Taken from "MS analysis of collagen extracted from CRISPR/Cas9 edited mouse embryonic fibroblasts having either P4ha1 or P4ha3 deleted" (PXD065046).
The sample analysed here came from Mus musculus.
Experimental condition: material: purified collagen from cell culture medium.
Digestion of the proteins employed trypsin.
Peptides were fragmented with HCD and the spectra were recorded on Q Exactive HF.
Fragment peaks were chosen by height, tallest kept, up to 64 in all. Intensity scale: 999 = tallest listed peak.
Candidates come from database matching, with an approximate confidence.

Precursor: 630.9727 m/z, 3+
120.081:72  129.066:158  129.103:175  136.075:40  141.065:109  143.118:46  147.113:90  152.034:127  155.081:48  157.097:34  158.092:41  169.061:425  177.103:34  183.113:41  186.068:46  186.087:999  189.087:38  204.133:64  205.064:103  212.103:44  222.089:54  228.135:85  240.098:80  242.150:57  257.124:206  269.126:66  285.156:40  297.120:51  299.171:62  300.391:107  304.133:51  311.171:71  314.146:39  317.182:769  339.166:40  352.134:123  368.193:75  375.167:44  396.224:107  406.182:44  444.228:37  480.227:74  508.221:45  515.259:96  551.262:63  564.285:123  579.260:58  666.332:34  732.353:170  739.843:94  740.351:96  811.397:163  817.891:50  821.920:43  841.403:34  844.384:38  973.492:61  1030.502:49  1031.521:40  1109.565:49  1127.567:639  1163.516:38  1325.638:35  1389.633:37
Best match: GQAGVM(+15.99)GFPGP(+15.99)KGTAGEP(+15.99)GK (more likely than not, 65%); or GQAGVM(+15.99)GFP(+15.99)GPKGTAGEP(+15.99)GK (less likely, 10%)
These differ only in where the modification sits.
Neutral mass: 1889.896 Da
Marked peaks under the best match:
b2	186.087
y3	317.182
y12	1127.567
b2-NH3	169.061
b3	257.124
y1-H2O	129.103
y8	732.353
int. AG	129.066
y12 2+	564.285
int. M(+15.99)GF	352.134
int. PGP(+15.99)K	396.224
int. M(+15.99)G	205.064
y15 2+ isotope	740.351
y15 2+	739.843
y1	147.113
int. AGV	228.135
b3-NH3	240.098
Imm-F	120.081
y2	204.133
y3-H2O	299.171
y10	973.492
int. P(+15.99)K	242.150
int. GVM(+15.99)	304.133
b4-NH3	297.120
y17 2+	817.891
y12-H2O	1109.565
int. PG	155.081
int. AGVM(+15.99)	375.167
a2	158.092
b4	314.146
b18 2+	844.384
y14 2+	666.332
int. GV	157.097